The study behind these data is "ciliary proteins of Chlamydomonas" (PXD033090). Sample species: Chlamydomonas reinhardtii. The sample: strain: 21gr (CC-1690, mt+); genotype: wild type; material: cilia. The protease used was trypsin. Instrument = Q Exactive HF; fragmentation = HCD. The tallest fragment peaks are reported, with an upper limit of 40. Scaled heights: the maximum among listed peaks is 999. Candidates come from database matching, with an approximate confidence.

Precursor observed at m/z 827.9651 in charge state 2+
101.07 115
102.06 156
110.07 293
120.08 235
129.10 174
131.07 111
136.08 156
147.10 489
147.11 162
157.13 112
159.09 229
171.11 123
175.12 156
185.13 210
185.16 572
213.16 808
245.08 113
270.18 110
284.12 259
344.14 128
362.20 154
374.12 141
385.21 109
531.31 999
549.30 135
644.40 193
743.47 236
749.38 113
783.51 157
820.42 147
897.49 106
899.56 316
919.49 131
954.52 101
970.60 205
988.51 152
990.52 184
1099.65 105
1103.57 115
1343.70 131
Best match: VLVDEEAGVVIPSTVK, very high, 99%
Modified residues: none | Formula: C74H127N17O25 | Cleavages seen: 8 of 15 | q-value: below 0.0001 | Protein: 5'-nucleotidase (CHLRE_03g180450v5, A0A2K3DXP6) | Location: 528-543 | Residues the ladder does not order: V1-L2, D4-E6, G8-V9, P12-V15
Explained peaks:
mz,ion
147.11,y1
531.31,y5
644.40,y6
743.47,y7
899.56,y9
970.60,y10
1343.70,y13
213.16,b2
129.10,y1-18
185.16,a2
245.08,internal DE
344.14,internal VDE
374.12,internal DEE
385.21,internal PSTV
102.06,imm. E